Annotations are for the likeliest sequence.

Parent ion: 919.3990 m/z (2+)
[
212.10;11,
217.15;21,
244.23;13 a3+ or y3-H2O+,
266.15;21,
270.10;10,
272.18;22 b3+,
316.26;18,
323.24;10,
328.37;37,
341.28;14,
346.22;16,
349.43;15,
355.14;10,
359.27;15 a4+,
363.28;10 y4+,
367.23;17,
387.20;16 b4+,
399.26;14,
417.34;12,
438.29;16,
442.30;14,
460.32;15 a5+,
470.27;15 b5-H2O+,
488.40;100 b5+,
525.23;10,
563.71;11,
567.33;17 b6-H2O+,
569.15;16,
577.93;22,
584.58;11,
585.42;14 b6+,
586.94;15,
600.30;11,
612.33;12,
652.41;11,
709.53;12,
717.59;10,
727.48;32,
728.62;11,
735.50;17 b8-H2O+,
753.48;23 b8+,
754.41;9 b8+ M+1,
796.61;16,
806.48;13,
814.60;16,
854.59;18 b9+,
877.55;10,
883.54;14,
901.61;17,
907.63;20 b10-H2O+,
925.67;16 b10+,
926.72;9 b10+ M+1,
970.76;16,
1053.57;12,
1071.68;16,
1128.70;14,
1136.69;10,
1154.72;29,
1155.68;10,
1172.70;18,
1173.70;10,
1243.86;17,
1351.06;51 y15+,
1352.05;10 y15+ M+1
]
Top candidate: AAEDTPPATASSDSSSTTAA
Probability correct: 0.90
Lower-ranked matches: -
Modifications: none
Chemical formula: C72H116N20O36
Precursor mass error: -1.4 ppm
Bonds covered: 8 of 19
Neutral mass: 1836.783 Da
Termini: one end was not made by the enzyme

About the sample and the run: Sample: Arabidopsis thaliana. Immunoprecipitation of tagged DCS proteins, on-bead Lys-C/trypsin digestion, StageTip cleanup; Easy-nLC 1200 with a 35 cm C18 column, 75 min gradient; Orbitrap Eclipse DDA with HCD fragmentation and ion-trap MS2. Conditions of this sample: genotype: DCS4 overexpression (Flag tag); treatment: immunoprecipitation bait DCS4 (Flag tag). For digestion, trypsin was used. Spectra were acquired by HCD fragmentation. Fragment masses are of low resolution, good to about 0.5 m/z.